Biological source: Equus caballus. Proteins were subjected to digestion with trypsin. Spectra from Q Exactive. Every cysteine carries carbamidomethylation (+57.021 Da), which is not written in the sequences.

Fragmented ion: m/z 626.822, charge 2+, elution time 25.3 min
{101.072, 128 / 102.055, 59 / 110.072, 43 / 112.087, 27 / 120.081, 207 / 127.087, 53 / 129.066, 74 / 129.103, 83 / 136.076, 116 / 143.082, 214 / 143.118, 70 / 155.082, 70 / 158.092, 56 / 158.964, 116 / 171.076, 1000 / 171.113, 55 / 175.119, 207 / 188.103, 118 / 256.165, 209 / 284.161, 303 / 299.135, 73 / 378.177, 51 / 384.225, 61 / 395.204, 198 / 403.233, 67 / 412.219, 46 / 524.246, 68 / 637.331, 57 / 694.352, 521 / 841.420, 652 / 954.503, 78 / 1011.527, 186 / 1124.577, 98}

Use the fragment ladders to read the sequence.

Precursor m/z 626.822 at 2+ works out to 1251.629 Da neutral mass.

The y ladder begins at 19.018 (water plus a proton) and is read from the C-terminus:
y1 175.119: +156.101 = R
y3 395.204: +220.085 = a gap that could be G + Y
y4 524.246: +129.042 = E
y5 637.331: +113.085 = L/I
y6 694.352: +57.021 = G
y7 841.420: +147.068 = F
y8 954.503: +113.083 = L/I
y9 1011.527: +57.024 = G
y10 1124.577: +113.050 = P(+15.99)
Gap from the last y ion to MH+: 128.06 = a gap that could be Q, or A + G

Reading from the N-terminal end, the b series starts at a proton (1.007):
b(n) 129.066: +128.059 = a gap that could be Q, or A + G
b(n) 299.135: +170.069 = an unassigned stretch
b(n) 412.219: +113.084 = L/I

These steps get as far as <gap 128.059>P[+15.9949]GLFGLE<gap 220.085>R, leaving the gaps open. Read L as L or I.

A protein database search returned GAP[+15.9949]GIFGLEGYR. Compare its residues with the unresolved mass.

128.059 Da is GA, whose residues add up to 128.059.
220.085 Da is GY, whose residues add up to 220.085.
The whole peptide comes to 1251.625 Da, against 1251.629 measured.

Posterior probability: 0.90
Ion assignments: 101.072: a2+, 102.055: immonium E, 112.087: immonium R-NH3, 120.081: immonium F, 129.066: b2+, 136.076: immonium Y, 143.082: internal P[+15.9949]G-CO, 143.118: internal GI-CO, 158.092: y1-NH3+, 171.076: internal P[+15.9949]G, 171.113: internal GI, 175.119: y1+, 284.161: internal P[+15.9949]GI, 299.135: b4+, 378.177: y3-NH3+, 384.225: a5+, 395.204: y3+, 412.219: b5+, 524.246: y4+, 637.331: y5+, 694.352: y6+, 841.420: y7+, 954.503: y8+, 1011.527: y9+, 1124.577: y10+